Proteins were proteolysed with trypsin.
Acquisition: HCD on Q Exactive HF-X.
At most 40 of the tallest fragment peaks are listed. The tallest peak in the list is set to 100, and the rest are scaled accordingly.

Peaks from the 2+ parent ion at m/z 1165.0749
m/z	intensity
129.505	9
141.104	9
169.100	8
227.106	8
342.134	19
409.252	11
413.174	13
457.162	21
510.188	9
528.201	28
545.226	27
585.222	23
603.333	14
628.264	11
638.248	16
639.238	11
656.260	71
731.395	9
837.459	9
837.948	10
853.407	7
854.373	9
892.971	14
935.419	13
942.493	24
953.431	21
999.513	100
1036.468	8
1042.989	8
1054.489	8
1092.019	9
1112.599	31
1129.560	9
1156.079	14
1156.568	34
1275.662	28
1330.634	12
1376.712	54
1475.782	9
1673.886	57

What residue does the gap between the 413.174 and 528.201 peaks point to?
Measured gap 115.027 versus residue mass 115.027: a match to aspartate (D).

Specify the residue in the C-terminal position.
Lysine, symbol K.

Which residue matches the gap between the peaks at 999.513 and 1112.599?
Peak-to-peak difference 113.086; matches leucine or isoleucine (L/I), residue mass 113.084.

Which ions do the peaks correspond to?
y3 409.25, y5 603.33, y7 731.40, y9 942.49, y10 999.51, y11 1112.60, y12 1275.66, y13 1376.71, y14 1475.78, y16 1673.89, y21^2+ 1129.56, b2 169.10, b4 413.17, b5 528.20, b6 656.26, b9 953.43, b10 1054.49, b12 1330.63, b21^2+ 1092.02, y17-NH3^2+ 892.97, b5-H2O 510.19, b6-H2O 638.25, b6-NH3 639.24, b9-H2O 935.42, b10-H2O 1036.47, a2 141.10, a6 628.26, parent-NH3^2+ 1156.57, int(PE) 227.11, int(PED) 342.13, int(PEDD) 457.16, int(PEDDQ) 585.22

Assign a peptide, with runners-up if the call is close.
APEDDQPTVTYIGPNGAGHYVK
ID confidence: confident
Alternative assignments: -

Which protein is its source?
6-phosphogluconate dehydrogenase, decarboxylating (gndA, A0AB35FZZ9, Leuconostoc gelidum), residues 163 to 184 (not unique: other genes encoding it, 2).

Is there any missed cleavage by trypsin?
No, none.

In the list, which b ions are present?
b2, b4, b5, b6, b9, b10, b12 and b21.

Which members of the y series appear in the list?
y3, y5, y7, y9, y10, y11, y12, y13, y14, y16 and y21.